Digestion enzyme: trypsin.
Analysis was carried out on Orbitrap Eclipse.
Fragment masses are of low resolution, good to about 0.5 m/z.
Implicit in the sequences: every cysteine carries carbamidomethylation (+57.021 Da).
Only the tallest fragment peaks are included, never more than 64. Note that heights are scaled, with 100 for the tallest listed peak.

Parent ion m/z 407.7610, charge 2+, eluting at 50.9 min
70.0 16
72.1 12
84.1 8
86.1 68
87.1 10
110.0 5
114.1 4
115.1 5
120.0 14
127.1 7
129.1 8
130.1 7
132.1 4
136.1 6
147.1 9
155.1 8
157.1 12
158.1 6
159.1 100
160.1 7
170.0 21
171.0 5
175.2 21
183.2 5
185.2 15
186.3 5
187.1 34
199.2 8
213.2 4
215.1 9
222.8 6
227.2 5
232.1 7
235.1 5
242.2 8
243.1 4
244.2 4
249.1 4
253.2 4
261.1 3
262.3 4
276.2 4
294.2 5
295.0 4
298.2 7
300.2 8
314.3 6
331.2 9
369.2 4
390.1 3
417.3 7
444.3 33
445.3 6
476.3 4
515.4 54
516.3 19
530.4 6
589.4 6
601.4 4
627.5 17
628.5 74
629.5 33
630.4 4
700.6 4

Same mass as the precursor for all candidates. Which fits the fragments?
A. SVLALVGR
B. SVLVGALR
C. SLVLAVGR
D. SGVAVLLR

A, i.e. SVLALVGR.

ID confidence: secure, 99%
What each peak is: imm(V) (72.1) | imm(L/I) (86.1) | y1-H2O (157.1) | a2 (159.1) | y1 (175.2) | b2 (187.1) | y2-NH3 (215.1) | y2 (232.1) | b3 (300.2) | y3 (331.2) | y4 (444.3) | y4 iso1 (445.3) | y5 (515.4) | y5 iso1 (516.3) | y6 (628.5) | y6 iso1 (629.5)